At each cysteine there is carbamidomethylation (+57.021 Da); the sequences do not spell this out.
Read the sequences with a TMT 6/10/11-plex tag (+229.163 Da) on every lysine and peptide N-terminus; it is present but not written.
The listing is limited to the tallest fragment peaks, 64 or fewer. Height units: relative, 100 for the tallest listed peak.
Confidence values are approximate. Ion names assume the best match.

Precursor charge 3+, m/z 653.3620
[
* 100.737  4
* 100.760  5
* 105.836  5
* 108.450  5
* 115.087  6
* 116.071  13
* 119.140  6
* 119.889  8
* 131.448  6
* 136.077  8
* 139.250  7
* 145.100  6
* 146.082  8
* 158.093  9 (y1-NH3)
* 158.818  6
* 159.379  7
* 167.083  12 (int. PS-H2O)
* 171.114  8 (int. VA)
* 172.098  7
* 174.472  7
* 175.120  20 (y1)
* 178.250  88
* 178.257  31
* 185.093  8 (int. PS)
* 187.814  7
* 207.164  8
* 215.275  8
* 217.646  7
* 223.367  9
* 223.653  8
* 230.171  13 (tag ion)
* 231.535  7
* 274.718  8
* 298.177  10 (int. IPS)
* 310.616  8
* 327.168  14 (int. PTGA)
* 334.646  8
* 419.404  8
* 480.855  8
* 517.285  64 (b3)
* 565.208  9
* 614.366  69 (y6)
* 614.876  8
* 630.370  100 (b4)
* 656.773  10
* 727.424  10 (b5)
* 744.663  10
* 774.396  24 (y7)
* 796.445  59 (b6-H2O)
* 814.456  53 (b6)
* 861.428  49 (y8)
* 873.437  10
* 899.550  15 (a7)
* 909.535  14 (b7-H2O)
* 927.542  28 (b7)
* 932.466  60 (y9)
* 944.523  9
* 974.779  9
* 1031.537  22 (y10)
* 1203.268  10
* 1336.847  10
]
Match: GTEIPSLVASCPTGAIR
P(correct): 99%
Alternative assignments: none close
Modified residues: only the fixed ones; Calculated monoisotopic mass: 1957.0506 Da; Share of listed intensity explained: 62%; From protein: Sulfite reductase, dissimilatory-type beta subunit (Dhaf_0253, B8G0Q2); Protein positions: 199-215; Organism: Desulfitobacterium hafniense; Residues whose order the peaks leave open: G1-E3, P12-I16

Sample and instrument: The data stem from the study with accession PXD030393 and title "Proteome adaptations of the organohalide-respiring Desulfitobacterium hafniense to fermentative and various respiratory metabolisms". Origin (species): Desulfitobacterium hafniense DCB-2. Conditions of this sample: strain: DCB-2; material: cells; extract: OFF-Gel peptide fraction; fraction: 08. The proteins underwent trypsin digestion. How were the spectra acquired? On Orbitrap Fusion Lumos, using HCD.